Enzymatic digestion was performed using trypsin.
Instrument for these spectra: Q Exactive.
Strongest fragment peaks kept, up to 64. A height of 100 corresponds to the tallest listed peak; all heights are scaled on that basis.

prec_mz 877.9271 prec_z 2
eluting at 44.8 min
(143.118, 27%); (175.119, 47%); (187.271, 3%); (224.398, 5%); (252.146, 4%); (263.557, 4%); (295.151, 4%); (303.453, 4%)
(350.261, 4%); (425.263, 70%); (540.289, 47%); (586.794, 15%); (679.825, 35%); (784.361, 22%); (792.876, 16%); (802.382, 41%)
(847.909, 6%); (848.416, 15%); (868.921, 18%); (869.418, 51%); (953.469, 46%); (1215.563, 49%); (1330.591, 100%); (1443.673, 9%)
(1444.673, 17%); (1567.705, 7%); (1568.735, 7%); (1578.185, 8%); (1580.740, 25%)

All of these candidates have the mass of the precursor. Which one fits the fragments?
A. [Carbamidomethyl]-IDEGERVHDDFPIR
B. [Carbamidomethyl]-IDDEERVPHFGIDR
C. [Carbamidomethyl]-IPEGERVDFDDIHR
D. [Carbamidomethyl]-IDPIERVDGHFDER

Best fit: C

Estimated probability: 85%
Fragment ions:
| m/z | ion |
|---|---|
| 143.12 | a1 |
| 175.12 | y1 |
| 295.15 | y2-NH3 |
| 425.26 | y3 |
| 540.29 | y4 |
| 586.79 | y9^2 |
| 679.83 | y11^2 |
| 792.88 | y13^2 |
| 802.38 | y6 |
| 868.92 | precursor-H2O^2 |
| 869.42 | precursor-NH3^2 |
| 953.47 | b8 |
| 1215.56 | b10 |
| 1330.59 | b11 |
| 1443.67 | b12 |
| 1567.71 | y13-NH3 |
| 1580.74 | b13 |